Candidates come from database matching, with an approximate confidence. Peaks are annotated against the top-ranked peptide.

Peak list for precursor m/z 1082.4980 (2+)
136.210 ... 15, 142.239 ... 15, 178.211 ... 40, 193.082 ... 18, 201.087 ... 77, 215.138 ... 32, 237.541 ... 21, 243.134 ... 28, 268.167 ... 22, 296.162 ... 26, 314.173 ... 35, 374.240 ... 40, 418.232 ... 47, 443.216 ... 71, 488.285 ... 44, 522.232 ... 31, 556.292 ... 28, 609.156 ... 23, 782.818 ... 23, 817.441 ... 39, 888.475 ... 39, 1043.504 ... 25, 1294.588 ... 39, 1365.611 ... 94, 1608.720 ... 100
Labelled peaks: y3 (374.24) | y4 (488.29) | y7 (817.44) | y8 (888.48) | y11 (1294.59) | y12 (1365.61) | y14 (1608.72) | b2 (243.13) | b3 (314.17) | b4 (443.22) | b5 (556.29) | b3-18 (296.16) | a2 (215.14) | int(AE) (201.09)
Possible identities:
1. ELAEINEAC[Carbamidomethyl]DMASELNNIK, probability 99%
Modifications: carbamidomethylation on C9
Chemical formula: C88H146N24O35S2
Share of listed intensity explained: 71%
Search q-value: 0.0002
Protein match: U4/U6 small nuclear ribonucleoprotein Prp31 (LOC113504382, A0A7E5WNU7)
Taxon: Trichoplusia ni
Order not fixed by the main ion series: E1-L2, N6-E7, C9-M11, S13-L15, N17-K19

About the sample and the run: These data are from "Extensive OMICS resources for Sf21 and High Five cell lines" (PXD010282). Species listed for the study: Spodoptera frugiperda and Trichoplusia ni. Conditions of this sample: strain: High Five; material: cells; extract: tryptic peptides, high pH reversed-phase prefractionated; method: MaxQuant Andromeda peak list, HCD FTMS. Cleaved with trypsin. Fragment m/z values are singly charged equivalents where a charge could be assigned, and as recorded otherwise.